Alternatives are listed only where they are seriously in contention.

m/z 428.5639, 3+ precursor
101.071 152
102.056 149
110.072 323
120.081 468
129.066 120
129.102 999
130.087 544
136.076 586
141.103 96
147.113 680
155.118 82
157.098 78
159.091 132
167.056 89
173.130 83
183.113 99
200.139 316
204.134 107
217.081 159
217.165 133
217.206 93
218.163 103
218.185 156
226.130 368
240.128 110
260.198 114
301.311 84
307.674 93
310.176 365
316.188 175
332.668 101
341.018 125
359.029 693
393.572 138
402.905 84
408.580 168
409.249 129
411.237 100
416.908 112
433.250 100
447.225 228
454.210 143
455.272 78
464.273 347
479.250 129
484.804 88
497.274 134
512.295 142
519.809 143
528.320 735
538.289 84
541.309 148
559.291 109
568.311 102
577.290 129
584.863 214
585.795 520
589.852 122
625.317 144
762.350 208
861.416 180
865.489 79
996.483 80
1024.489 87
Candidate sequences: {"IGRGQFSEVYK": "secure, 99%"}
Explained intensity: 40% | Cleavages seen: 7 of 10 | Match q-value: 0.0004 | Species: Mus musculus | Order not fixed by the main ion series: G2-Q5
Fragment assignments: y(1) at 147.11; y(2) at 310.18; y(3) at 409.25; y(4) at 538.29; y(5) at 625.32; y(10)(2+) at 585.80; b(5) at 512.30; y(1)-18 at 129.10; y(1)-17 at 130.09; y(10)-17(2+) at 577.29; b(9)-17(2+) at 479.25; imm(Q) at 101.07; imm(E) at 102.06; imm(F) at 120.08; imm(Y) at 136.08

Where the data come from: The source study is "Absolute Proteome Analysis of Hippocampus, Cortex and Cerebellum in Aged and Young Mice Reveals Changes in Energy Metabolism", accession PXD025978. The sample originates from Mus musculus. Digestion: trypsin. Spectra were acquired by HCD fragmentation; the instrument was Q Exactive HF.